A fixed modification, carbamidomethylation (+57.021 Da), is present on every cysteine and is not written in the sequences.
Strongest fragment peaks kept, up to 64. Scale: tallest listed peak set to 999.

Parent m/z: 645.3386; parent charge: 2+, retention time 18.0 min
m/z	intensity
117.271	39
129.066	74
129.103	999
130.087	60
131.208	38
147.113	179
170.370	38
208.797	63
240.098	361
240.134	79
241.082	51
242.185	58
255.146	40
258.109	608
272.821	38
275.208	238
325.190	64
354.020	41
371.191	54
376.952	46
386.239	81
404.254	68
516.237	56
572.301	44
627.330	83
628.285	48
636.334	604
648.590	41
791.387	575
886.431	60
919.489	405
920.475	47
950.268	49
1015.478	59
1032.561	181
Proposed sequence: EQIKGGTGDEKK (confidence 99%)
Monoisotopic mass: 1288.6623 Da | Precursor mass error: +0.3 ppm | Backbone bonds with an ion: 6 of 11 | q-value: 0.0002 | Neutral mass: 1288.663 Da
Interpreted peaks: y1-H2O (129.10), y1-NH3 (130.09), y1 (147.11), b2-H2O (240.10), b2-NH3 (241.08), int. IK (242.19), b2 (258.11), y2 (275.21), b3 (371.19), y3-H2O (386.24), y3 (404.25), y11-NH3^2+ (572.30), p-H2O^2+ (636.33), y8 (791.39), b9 (886.43), y9 (919.49), b10 (1015.48), y10 (1032.56)

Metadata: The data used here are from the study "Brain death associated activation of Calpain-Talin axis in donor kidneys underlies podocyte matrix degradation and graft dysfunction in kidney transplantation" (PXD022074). Source organism: Homo sapiens. Protease for the digest: trypsin. Acquisition instrument: Q Exactive HF.